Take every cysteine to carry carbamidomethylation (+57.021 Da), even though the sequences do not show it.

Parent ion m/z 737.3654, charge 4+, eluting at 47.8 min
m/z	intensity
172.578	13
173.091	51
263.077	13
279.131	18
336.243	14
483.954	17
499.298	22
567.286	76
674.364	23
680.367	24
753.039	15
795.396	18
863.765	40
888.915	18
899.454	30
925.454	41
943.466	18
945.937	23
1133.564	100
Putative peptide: TAADLRVESLDADGNWVPHDDVAPLGGR - 90%
PTMs: none; Elemental formula: C126H196N38O44; Monoisotopic mass: 2945.4268 Da; Error: +1.9 ppm; Explained intensity: 66%; Cleavages seen: 7 of 27
Explained peaks:
173.091,b2
499.298,y5
567.286,y11^2+
795.396,y15^2+
899.454,y9
925.454,y26^3+
943.466,b9
945.937,y18^2+
1133.564,y11

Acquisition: Taxon: Mycolicibacterium smegmatis. Sample details: material: cells; genotype: wild type (untagged); time: stationary phase (24 h); medium: Middlebrook 7H9 with 0.2% glycerol and 0.05% Tween 80; extract: anti-FLAG immunoprecipitation eluate. Peptides were produced with trypsin as the protease. Fragment spectra were generated by HCD and measured on Orbitrap Fusion Lumos.